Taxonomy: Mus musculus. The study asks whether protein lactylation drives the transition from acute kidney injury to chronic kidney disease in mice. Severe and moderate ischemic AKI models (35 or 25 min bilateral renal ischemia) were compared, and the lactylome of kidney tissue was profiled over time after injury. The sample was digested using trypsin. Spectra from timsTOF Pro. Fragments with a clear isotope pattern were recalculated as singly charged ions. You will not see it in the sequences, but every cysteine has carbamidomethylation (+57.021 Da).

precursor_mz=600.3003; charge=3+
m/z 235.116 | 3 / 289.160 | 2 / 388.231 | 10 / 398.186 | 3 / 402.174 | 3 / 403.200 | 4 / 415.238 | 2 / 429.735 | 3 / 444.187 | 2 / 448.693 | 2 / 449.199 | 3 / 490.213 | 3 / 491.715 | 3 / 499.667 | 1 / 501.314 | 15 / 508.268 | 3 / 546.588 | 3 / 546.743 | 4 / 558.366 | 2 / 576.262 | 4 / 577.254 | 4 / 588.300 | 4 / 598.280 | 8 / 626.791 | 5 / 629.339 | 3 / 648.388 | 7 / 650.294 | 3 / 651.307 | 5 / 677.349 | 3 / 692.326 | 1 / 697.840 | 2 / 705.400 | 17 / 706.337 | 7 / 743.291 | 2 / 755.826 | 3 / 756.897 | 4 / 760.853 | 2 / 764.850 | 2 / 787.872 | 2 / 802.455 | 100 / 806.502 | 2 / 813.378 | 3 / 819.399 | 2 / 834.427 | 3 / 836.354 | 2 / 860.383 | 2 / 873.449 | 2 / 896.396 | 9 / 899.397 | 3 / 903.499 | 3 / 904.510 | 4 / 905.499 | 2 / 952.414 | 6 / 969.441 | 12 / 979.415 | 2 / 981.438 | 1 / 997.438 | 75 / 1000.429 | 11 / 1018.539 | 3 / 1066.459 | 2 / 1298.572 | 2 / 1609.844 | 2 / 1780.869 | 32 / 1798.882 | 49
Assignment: HPVSCK(lac)DTPGFIVNR (90%)
Chemical formula: C78H123N23O24S
Calculated mass: 1797.8832 Da
Precursor error: -2.3 ppm
Intensity explained: 67%
Organism: Mus musculus
Residues the ladder does not order: H1-P2, V3-K6, N14-R15
What each peak is: 289.160 y2+, 388.231 y3+, 501.314 y4+, 648.388 y5+, 705.400 y6+, 802.455 y7+, 903.499 y8+, 1018.539 y9+, 235.116 b2+, 896.396 b7+, 448.693 b7++, 997.438 b8+, 576.262 b10++, 1298.572 b11+, 706.337 b12++, 979.415 b8-H2O+, 490.213 b8-H2O++, 969.441 a8+, 1798.882 p+, 403.200 internal TPGF, 444.187 internal PVSC